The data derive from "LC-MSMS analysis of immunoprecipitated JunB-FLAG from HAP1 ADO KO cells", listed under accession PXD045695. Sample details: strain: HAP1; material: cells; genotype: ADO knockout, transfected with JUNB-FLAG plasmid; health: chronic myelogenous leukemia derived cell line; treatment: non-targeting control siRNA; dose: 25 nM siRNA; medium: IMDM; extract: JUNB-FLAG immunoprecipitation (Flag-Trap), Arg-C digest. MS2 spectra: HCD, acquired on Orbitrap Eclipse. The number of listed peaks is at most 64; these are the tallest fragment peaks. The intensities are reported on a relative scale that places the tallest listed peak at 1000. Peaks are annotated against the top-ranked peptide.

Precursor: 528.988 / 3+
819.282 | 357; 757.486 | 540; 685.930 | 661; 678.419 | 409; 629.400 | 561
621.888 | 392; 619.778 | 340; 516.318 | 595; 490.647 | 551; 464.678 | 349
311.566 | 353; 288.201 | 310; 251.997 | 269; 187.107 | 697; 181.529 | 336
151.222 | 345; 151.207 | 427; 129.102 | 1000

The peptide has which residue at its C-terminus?
Arginine, R.

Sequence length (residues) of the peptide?
13 residues.

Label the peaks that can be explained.
288.201 is y2+ +LR, 516.318 is y4+ +VE, 629.400 is y5+ +L, 757.486 is y6+ +K, 621.888 is y10++, 685.930 is y11++ +K, 490.647 is y12+++ +V, 187.107 is a2+

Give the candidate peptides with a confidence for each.
DVKQMLLKLVELR
Est. probability: 99%